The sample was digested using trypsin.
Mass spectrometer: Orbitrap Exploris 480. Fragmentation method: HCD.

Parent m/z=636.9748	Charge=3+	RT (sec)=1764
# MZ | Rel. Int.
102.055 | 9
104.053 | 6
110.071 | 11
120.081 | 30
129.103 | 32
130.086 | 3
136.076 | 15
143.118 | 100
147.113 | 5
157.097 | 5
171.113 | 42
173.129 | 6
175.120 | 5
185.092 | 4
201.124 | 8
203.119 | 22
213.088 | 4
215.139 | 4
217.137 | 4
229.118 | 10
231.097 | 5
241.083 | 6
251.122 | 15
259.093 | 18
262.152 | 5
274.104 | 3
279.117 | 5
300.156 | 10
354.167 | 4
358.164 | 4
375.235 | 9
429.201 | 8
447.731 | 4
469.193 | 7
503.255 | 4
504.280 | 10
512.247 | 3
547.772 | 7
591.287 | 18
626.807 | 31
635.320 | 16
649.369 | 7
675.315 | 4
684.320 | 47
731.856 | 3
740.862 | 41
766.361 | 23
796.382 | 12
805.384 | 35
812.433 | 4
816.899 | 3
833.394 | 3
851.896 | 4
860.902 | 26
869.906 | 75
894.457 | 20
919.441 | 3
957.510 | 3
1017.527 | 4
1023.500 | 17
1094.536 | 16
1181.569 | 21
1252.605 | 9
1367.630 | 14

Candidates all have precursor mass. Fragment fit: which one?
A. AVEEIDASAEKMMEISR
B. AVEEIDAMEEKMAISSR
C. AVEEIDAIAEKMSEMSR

Candidate A: AVEEIDASAEKMMEISR.

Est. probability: 0.99
Ions assigned:
143.118 → a2
869.906 → y15²⁺
684.320 → y12²⁺
171.113 → b2
740.862 → y13²⁺
805.384 → y14²⁺
626.807 → y11²⁺
860.902 → y15-H2O²⁺
766.361 → y6
1181.569 → y10
894.457 → y7
259.093 → int(EE)
591.287 → y10²⁺
1023.500 → y8
1094.536 → y9
635.320 → y5
1367.630 → y12
796.382 → y14-H2O²⁺
504.280 → y4
229.118 → int(VE)
300.156 → b3
1252.605 → y11
375.235 → y3
102.055 → Imm-E
201.124 → int(IS)
429.201 → b4
547.772 → y9²⁺
104.053 → Imm-M
241.083 → int(EE-H2O)
173.129 → int(IS-CO)
231.097 → int(EE-CO)
262.152 → y2
175.120 → y1
675.315 → y12-H2O²⁺
358.164 → int(VEE)
447.731 → y7²⁺
919.441 → y16²⁺
274.104 → int(DAS)
731.856 → y13-H2O²⁺